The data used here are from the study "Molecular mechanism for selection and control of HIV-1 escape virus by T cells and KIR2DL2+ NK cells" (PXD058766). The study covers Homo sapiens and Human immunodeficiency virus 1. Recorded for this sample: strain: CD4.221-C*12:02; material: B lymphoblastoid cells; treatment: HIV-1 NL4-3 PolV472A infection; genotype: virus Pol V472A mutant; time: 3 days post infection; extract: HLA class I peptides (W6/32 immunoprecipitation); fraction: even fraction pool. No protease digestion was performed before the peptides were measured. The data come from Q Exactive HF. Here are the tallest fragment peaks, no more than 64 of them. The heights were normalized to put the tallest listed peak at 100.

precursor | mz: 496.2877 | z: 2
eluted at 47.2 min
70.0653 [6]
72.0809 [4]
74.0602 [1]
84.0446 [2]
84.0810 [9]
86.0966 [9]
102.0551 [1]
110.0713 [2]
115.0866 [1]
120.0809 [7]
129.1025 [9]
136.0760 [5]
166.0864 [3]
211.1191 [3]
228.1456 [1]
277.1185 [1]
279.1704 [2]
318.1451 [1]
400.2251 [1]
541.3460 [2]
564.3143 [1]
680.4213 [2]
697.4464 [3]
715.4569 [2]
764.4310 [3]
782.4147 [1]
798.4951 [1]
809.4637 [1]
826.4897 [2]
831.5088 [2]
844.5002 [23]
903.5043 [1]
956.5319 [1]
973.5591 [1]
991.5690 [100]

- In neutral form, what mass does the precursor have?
  From (m/z − 1.00728) × 2 we get 990.561 Da.

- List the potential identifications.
  1. ARSILREF - almost certain, 99%

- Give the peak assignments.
  84.0446 -> immonium E-H2O, 86.0966 -> immonium L/I, 102.0551 -> immonium E, 120.0809 -> immonium F, 166.0864 -> y1, 211.1191 -> b2-NH3, 228.1456 -> b2, 277.1185 -> y2-H2O, 541.3460 -> b5, 564.3143 -> y4, 680.4213 -> b6-NH3, 697.4464 -> b6, 764.4310 -> y6, 798.4951 -> a7, 809.4637 -> b7-NH3, 826.4897 -> b7, 903.5043 -> y7-NH3, 991.5690 -> prec

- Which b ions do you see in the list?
  b2, b5, b6 and b7.

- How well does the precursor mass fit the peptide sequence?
  Using the theoretical m/z of 496.2878, one obtains an error of -0.2 ppm.

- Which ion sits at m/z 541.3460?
  The ion b5 accounts for m/z 541.3460: the first 5 residues (ARSIL), charge 1+.